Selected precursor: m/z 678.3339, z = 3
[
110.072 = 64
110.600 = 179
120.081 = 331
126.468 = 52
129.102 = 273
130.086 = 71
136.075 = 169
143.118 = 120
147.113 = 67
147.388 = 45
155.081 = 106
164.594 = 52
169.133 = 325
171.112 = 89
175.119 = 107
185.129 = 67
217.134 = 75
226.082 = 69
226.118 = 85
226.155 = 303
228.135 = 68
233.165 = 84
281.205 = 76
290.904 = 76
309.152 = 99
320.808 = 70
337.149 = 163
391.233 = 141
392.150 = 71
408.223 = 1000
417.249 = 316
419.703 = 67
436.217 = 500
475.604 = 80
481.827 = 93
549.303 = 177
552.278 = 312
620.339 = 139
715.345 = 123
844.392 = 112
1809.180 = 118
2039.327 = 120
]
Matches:
#1 [Gln->pyro-Glu]-QAGPVIAVQVENEYGSFNK, probability 0.99
Monoisotopic mass: 2031.9902 Da
Matched intensity: 60%
From protein: Beta-galactosidase-1-like protein 3 (GLB1L3, Q8NCI6)
Residues: 215-233
Species: Homo sapiens
Measured neutral mass: 2031.980 Da
Peaks accounted for: 147.113 y1+ | 408.223 y3+ | 552.278 y5+ | 715.345 y6+ | 844.392 y7+ | 337.149 b4+ | 436.217 b5+ | 549.303 b6+ | 620.339 b7+ | 129.102 y1-H2O+ | 130.086 y1-NH3+ | 155.081 a2+ | 143.118 int AV-CO | 171.112 int AV | 185.129 int IA | 226.118 int AGP | 228.135 int VQ | 120.081 imm F | 136.075 imm Y

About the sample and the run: This one is from Homo sapiens. Digestion enzyme: trypsin. Fragmentation was carried out by HCD.